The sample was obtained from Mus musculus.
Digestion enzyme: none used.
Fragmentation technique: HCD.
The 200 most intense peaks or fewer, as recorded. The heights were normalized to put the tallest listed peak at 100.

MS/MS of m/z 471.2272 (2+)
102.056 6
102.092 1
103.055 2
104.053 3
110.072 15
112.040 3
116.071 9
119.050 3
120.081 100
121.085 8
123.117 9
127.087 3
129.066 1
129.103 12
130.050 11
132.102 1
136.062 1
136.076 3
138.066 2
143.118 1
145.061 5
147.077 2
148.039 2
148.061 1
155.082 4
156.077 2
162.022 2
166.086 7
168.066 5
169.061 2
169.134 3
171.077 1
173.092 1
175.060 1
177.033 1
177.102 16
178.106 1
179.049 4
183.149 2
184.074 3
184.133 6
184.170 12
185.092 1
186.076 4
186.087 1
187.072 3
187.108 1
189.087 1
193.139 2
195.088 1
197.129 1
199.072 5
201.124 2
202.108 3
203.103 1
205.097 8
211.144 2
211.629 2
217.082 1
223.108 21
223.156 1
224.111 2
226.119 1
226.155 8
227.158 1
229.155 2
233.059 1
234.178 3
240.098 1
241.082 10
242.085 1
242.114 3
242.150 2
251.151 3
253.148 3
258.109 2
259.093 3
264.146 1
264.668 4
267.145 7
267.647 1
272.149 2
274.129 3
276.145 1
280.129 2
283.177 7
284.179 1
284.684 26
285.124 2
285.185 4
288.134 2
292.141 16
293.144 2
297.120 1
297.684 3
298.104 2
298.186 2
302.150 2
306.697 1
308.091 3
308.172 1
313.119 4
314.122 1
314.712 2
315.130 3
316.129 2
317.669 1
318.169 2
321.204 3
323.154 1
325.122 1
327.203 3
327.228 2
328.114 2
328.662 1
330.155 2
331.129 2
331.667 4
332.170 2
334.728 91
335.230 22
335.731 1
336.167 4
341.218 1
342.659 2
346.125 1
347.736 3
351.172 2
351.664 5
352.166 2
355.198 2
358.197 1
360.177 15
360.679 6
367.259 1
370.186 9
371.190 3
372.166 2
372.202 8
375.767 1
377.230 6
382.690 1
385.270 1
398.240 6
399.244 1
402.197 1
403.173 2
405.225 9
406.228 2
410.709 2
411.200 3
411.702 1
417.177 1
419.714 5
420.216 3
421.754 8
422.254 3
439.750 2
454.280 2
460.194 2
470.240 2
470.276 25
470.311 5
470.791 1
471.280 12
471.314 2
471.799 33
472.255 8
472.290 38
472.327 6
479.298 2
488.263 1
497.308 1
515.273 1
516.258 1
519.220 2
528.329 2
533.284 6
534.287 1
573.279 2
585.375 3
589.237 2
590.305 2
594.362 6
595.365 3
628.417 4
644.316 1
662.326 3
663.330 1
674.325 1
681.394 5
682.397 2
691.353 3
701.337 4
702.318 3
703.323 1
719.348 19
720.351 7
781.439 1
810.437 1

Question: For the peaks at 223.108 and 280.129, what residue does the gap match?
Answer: The gap equals 57.021 and corresponds to glycine (G), which has a residue mass of 57.021.

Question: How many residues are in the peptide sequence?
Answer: Number of residues: 9.

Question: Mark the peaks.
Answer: y2 at 223.11, y3 at 280.13, b2 at 155.08, b3 at 292.14, b4 at 405.23, b5 at 533.28, b5++ at 267.15, b6 at 662.33, b6++ at 331.67, b7 at 719.35, b7++ at 360.18, y2-H2O at 205.10, y5-H2O at 519.22, b3-H2O at 274.13, b5-H2O at 515.27, b5-NH3 at 516.26, b6-H2O at 644.32, b6-NH3++ at 323.15, b7-H2O at 701.34, b7-NH3 at 702.32, b7-H2O++ at 351.17, b7-NH3++ at 351.66, a2 at 127.09, a3 at 264.15, a4 at 377.23, a7 at 691.35, QEG-H2O internal at 297.12, GHL internal at 308.17, QEG internal at 315.13, LQE internal at 371.19, immonium E at 102.06, immonium H at 110.07, immonium F at 120.08, immonium F 13C at 121.09, y2 13C at 224.11, b5++ 13C at 267.65, b3 13C at 293.14, b6++ 13C at 332.17, b7-NH3++ 13C at 352.17, b7++ 13C at 360.68, b4 13C at 406.23, b5 13C at 534.29, b6 13C at 663.33, b7-NH3 13C at 703.32, b7 13C at 720.35

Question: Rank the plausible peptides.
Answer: PGHLQEGFG (98%)

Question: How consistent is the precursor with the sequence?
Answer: The calculated m/z equals 471.2274; accordingly, the error equals -0.5 ppm.